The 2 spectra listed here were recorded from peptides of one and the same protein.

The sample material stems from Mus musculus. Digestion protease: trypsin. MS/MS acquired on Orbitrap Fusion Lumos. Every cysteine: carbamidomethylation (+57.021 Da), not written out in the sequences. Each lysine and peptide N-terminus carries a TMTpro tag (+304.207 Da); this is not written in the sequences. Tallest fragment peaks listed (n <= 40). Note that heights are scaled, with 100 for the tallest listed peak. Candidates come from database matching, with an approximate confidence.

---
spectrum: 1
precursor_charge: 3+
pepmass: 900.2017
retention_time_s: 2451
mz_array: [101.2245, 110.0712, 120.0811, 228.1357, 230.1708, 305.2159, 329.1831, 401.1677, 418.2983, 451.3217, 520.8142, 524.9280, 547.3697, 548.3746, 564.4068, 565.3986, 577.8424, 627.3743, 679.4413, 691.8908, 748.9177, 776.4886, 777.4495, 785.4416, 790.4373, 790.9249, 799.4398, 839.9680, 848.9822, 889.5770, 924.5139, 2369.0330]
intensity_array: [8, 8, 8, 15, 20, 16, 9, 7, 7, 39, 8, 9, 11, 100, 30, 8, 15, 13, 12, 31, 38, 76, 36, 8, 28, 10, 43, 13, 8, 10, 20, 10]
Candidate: SKSENVENTVIIPDIK - 0.99
Identified fragments: 776.4886 is y4; 799.4398 is b9++; 451.3217 is y1; 748.9177 is b8++; 691.8908 is b7++; 564.4068 is y2; 790.4373 is b9-H2O++; 305.2159 is whole tag; 577.8424 is b5++; 627.3743 is b6++; 839.9680 is b10-H2O++; 679.4413 is y3; 547.3697 is y2-NH3; 889.5770 is y5; 790.9249 is b9-NH3++; 848.9822 is b10++; 520.8142 is b4++

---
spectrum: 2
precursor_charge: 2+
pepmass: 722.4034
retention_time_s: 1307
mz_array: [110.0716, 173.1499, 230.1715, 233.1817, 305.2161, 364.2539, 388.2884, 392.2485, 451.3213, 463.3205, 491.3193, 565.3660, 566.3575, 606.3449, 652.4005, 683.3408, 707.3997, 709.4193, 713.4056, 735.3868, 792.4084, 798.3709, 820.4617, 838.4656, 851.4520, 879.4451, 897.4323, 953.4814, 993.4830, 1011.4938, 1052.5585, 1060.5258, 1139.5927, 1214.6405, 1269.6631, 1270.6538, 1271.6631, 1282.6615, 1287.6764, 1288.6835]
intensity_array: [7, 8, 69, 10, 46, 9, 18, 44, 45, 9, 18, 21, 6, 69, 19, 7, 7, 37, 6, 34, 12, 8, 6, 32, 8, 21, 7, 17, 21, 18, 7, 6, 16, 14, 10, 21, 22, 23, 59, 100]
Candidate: SVDEGSNK - 0.99
Identified fragments: 606.3449 is b3; 305.2161 is whole tag; 451.3213 is y1; 392.2485 is b1; 709.4193 is y4; 735.3868 is b4; 838.4656 is y5; 565.3660 is y2; 879.4451 is b6; 993.4830 is b7; 652.4005 is y3; 491.3193 is b2; 953.4814 is y6; 792.4084 is b5; 463.3205 is a2; 364.2539 is a1; 851.4520 is a6; 1052.5585 is y7; 713.4056 is precursor-H2O++

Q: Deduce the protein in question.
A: E3 ubiquitin-protein ligase MYCBP2 (Mycbp2, Q7TPH6).